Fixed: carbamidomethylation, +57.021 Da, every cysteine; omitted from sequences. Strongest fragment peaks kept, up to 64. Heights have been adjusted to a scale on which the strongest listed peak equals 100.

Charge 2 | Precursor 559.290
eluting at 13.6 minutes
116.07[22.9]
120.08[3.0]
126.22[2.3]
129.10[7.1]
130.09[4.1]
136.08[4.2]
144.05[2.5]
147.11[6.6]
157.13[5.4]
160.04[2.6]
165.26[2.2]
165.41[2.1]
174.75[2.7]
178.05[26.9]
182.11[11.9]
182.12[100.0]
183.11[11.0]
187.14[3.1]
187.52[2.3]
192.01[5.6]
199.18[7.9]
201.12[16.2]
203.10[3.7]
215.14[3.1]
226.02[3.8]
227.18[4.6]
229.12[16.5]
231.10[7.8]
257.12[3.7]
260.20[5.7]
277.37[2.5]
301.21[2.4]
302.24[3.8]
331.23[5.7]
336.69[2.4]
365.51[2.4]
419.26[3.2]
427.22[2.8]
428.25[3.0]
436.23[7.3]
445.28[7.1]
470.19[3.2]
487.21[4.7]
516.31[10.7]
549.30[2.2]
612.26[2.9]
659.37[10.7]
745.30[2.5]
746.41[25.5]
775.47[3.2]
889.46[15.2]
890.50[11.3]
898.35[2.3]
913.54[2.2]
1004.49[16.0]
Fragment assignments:
ion	m/z
y1-H2O	129.10
y1-NH3	130.09
y1	147.11
a2	201.12
b2	229.12
y2	260.20
y3	331.23
y4-NH3	428.25
y8-H2O(2+)	436.23
y4	445.28
y7	746.41
y8	889.46
y9	1004.49
Best hit: LDE[+14.0157]AE[+14.0157]SNALK
How sure: strong, 90%
Modified residues: methylation on E3 and methylation on E5
Molecular formula: C47H80N12O19
Share of listed intensity explained: 30%
Cleavages seen: 7 of 9
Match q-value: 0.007
Neutral mass: 1116.565 Da

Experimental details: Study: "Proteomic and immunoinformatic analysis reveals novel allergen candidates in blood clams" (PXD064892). Proteolysis was carried out with trypsin. MS/MS acquired on Orbitrap Exploris 240.